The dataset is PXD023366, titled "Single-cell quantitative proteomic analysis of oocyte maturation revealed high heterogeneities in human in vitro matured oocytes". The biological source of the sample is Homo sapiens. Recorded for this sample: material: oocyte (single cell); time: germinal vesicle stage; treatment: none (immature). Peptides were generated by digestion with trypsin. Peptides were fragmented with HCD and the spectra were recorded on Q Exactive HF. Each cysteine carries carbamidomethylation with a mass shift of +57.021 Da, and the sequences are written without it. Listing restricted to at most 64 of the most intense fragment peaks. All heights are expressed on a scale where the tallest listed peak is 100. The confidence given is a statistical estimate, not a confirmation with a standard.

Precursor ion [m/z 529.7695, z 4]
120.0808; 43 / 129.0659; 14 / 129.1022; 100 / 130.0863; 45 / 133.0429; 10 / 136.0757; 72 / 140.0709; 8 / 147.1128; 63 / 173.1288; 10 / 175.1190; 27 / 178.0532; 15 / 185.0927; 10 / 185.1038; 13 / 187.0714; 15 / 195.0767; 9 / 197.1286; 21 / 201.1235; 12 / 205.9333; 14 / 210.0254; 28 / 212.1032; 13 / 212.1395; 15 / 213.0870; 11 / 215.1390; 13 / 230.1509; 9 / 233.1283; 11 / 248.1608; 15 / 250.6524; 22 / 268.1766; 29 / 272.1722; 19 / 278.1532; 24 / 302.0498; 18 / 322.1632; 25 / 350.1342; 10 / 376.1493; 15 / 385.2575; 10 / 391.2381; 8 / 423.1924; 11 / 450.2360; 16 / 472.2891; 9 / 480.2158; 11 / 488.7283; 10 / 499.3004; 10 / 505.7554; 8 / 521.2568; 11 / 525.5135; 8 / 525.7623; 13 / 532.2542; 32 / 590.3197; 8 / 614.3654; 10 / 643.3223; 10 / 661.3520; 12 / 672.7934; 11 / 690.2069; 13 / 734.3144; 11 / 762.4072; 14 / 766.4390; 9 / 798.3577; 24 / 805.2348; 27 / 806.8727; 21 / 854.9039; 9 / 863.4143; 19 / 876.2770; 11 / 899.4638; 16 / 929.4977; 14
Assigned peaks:
- 147.1128: y1
- 278.1532: y2
- 391.2381: y3
- 762.4072: y6
- 899.4638: y7
- 450.2360: y7 2+
- 488.7283: b8 2+
- 806.8727: b13 2+
- 863.4143: b14 2+
- 129.1022: y1-H2O
- 130.0863: y1-NH3
- 505.7554: y8-NH3 2+
- 268.1766: b2-NH3
- 643.3223: b5-NH3
- 322.1632: b5-NH3 2+
- 423.1924: b7-NH3 2+
- 480.2158: b8-NH3 2+
- 798.3577: b13-NH3 2+
- 854.9039: b14-NH3 2+
- 525.5135: precursor-NH3 4+
- 376.1493: internal PYD
- 532.2542: internal RPYD
- 136.0757: immonium Y
- 525.7623: precursor-NH3 4+ isotope
Top hit: KRPYDSDNLQHEELLMK, probability 90%
Chemical formula: C91H146N26O30S
Precursor mass error: +3.3 ppm
Share of listed intensity explained: 51%
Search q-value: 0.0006
Source protein: ELMO domain-containing protein 2 (ELMOD2, Q8IZ81)
Organism: Homo sapiens